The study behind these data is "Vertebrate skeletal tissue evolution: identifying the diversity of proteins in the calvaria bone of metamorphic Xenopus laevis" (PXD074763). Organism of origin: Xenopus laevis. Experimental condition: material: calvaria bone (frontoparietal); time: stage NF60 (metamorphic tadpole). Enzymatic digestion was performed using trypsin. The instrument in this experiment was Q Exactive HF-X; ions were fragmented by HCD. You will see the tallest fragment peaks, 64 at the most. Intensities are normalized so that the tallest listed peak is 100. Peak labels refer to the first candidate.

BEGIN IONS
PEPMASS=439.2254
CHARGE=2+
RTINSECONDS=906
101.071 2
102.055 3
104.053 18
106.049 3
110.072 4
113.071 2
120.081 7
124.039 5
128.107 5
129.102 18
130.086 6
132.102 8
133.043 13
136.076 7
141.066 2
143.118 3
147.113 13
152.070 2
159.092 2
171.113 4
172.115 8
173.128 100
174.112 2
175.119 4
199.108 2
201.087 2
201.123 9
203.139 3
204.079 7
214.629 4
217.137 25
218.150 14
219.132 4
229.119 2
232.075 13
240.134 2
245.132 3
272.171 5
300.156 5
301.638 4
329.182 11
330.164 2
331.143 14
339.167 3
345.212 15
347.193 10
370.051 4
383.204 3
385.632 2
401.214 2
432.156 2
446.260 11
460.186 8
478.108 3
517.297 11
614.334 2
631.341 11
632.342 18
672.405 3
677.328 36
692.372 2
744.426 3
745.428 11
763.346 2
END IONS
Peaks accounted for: y1+ +K (147.113), y2+ +A (218.150), y3+ +E (347.193), y4+ +V (446.260), y5+ +A (517.297), y6+ +C(+57.02) (677.328), y6++ (339.167), b2+ +SI (201.123), y1-H2O+ (129.102), y1-NH3+ (130.086), y3-H2O+ (329.182), y3-NH3+ (330.164), y4-H2O++ (214.629), a2+ (173.128), int AV-CO (143.118), int AV (171.113), int EA (201.087), int C(+57.02)A-CO (204.079), int VE (229.119), int C(+57.02)A (232.075), int AVE (300.156), int C(+57.02)AV (331.143), int C(+57.02)AVE (460.186), imm(E) (102.055), imm(C(cam)) (133.043)
Leading candidate: SIC(+57.02)AVEAK
Confidence in the match: confident
Modifications: carbamidomethylation on C3
Share of listed intensity explained: 60%